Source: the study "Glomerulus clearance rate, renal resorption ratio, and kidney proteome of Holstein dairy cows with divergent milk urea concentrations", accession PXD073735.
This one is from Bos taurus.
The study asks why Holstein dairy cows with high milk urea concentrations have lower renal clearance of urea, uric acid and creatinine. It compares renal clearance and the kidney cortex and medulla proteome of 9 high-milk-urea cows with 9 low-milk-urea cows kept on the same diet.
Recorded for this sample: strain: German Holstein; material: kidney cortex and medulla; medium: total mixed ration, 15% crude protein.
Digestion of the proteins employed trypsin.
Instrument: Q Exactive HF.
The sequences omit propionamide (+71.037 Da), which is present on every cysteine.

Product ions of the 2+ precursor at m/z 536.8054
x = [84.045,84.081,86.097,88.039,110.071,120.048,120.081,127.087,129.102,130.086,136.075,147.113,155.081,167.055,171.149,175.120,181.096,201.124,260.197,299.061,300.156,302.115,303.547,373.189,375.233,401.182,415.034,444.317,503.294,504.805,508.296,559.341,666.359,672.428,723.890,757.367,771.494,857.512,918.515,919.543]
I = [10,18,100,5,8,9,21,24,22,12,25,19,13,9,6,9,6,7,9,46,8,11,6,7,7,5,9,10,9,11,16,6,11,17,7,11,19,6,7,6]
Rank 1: GPM(+15.99)VLDALIK, probability 99%
Molecular formula: C48H85N11O14S; Calculated mass: 1071.5998 Da; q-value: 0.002; Protein: Succinate dehydrogenase [ubiquinone] iron-sulfur subunit, mitochondrial (SDHB, Q3T189); Measured neutral mass: 1071.596 Da; Peptide ends: one end was not made by the enzyme; Stretches of unproven order: A7-L8
Fragment matches: y_1 at 147.113; y_2 at 260.197; y_4 at 444.317; y_5 at 559.341; y_6 at 672.428; y_7 at 771.494; y_9(2+) at 508.296; b_2 at 155.081; b_3 at 302.115; b_4 at 401.182; y_1-H2O at 129.102; y_1-NH3 at 130.086; a_2 at 127.087; a_4 at 373.189; p-CH4SO(2+) at 504.805; internal-LDA at 300.156; immonium K-NH3 at 84.081; immonium L/I at 86.097; immonium D at 88.039